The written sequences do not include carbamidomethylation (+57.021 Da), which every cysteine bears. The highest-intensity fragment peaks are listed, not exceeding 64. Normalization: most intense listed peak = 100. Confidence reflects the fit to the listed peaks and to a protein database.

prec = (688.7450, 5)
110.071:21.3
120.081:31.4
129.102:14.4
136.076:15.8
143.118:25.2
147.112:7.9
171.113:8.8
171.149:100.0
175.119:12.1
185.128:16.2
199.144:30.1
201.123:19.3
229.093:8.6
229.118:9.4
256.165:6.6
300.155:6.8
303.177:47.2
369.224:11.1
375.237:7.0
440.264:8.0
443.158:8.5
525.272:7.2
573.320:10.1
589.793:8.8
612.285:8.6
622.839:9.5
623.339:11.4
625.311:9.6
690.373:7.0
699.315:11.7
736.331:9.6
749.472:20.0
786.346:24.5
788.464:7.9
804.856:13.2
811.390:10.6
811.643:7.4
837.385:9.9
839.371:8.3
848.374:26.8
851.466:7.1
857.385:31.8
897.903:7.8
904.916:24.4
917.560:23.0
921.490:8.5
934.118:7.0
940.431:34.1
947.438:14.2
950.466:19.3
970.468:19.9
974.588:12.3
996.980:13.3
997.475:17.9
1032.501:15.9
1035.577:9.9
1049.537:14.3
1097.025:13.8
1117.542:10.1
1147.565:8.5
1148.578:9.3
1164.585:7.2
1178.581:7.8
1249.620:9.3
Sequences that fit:
- VVGTVGQHAGELVEALALSHCGHFLASSGHDQR: very high
PTMs: only the fixed ones
Calculated mass: 3438.6851 Da
Cleavages seen: 18 of 32
Protein: Wdr55 protein (Wdr55, Q91X61)
Observed mass: 3438.689 Da
Marked peaks: Imm-H 110.071; Imm-F 120.081; a2 171.149; y1 175.119; internal AL 185.128; b2 199.144; internal TV 201.123; internal VE 229.118; b3 256.165; internal GEL 300.155; y2 303.177; y5 612.285; y6 699.315; y13^2 736.331; y7 786.346; y14^2 804.856; y8-H2O 839.371; y15^2 848.374; y8 857.385; y16^2 904.916; y17^2 940.431; y9 970.468; y18^2 996.980; y18^2 iso1 997.475; y19^2 1032.501; y20^2 1097.025; y10 1117.542

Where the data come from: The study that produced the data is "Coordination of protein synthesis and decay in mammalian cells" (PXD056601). Organism(s): Mus musculus. Proteins were digested with trypsin. Measured on Orbitrap Exploris 480 (HCD).